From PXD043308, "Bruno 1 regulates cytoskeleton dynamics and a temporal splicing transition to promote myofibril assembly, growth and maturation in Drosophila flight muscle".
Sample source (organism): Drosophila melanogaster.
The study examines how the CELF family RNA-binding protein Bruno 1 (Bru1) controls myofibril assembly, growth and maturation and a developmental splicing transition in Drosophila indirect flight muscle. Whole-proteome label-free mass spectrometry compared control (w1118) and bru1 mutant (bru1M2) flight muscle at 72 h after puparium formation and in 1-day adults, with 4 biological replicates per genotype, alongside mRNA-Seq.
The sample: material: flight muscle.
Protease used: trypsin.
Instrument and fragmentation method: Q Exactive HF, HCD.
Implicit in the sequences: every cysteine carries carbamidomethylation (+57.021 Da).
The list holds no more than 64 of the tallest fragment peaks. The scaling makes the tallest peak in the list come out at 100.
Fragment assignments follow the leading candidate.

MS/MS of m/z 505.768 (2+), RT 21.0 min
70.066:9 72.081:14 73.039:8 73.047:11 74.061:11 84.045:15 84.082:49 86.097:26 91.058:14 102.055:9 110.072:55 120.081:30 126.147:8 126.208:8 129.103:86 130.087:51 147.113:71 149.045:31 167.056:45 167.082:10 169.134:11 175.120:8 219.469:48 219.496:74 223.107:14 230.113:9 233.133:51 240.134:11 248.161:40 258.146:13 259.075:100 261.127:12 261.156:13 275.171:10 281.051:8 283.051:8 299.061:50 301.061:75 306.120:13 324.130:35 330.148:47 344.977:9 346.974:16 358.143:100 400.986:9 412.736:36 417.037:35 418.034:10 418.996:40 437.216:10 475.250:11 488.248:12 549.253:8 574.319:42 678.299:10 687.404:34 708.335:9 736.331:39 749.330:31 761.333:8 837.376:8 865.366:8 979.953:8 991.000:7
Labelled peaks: 147.113 = y1 +K | 275.171 = y3 +GA | 475.250 = y5 +AE | 574.319 = y6 +V | 687.404 = y7 +L | 412.736 = y8^2 +H | 324.130 = b3 +GEH | 437.216 = b4 +L | 129.103 = y1-18 | 130.087 = y1-17 | 258.146 = y3-17 | 306.120 = b3-18 | 72.081 = immonium V | 84.045 = immonium E-18 | 84.082 = immonium K-17 | 86.097 = immonium L/I | 102.055 = immonium E | 110.072 = immonium H
Call: GEHLVAEGAK
Assignment confidence: confident, 99%
Elemental formula: C43H71N13O15 | Bonds covered: 6 of 9 | From protein: Probable prefoldin subunit 2 (Pfdn2, Q9VTE5) | Position in protein: 117-126 | Observed mass: 1009.521 Da